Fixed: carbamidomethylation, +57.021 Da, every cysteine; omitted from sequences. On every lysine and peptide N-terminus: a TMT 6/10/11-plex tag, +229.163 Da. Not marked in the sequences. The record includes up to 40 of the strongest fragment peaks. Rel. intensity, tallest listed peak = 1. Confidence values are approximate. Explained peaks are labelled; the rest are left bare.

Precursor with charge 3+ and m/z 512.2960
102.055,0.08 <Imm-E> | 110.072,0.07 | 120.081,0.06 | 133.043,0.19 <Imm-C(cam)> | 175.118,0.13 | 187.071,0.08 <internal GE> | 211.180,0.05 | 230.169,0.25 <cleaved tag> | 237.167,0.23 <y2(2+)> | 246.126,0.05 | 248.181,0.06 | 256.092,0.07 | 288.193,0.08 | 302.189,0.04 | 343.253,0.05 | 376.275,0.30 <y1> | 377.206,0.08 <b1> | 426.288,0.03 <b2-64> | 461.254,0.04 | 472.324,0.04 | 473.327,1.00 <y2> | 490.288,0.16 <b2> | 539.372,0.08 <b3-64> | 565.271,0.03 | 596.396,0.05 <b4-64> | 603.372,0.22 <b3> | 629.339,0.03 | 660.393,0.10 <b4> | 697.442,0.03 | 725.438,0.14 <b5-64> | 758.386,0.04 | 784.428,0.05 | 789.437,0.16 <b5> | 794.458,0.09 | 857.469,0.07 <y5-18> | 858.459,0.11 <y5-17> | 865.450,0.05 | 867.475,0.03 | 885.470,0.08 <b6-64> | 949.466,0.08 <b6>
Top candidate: M[Oxidation]LIGECLPK (confident)
Mods: oxidation on M1
Formula: C62[13C]8H121N13[15N]2O18S2
Precursor mass error: -0.2 ppm
Bonds covered: 8 of 8
Protein: DNA-directed RNA polymerase subunit beta' (rpoC, A0A3T1CE65)
Protein positions: 586-594
Observed mass: 1533.866 Da
Order taken from the database: none

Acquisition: Origin (species): Qipengyuania flava. The study asks how the cold-seep bacterium Erythrobacter flavus 21-3, which lacks the Sox complex, oxidises thiosulfate and makes zero-valent sulfur. TMT proteomics compared cells grown in 2216E medium with or without 40 mM thiosulfate, harvested at 18 h and 36 h, in three biological replicates. Candidate genes were then tested with knockout mutants. Sample conditions: strain: 21-3; genome: CP032228; material: cells; genotype: wild type; medium: 2216E marine broth in artificial seawater. Peptides were generated by digestion with trypsin. Acquired on Q Exactive Plus with HCD.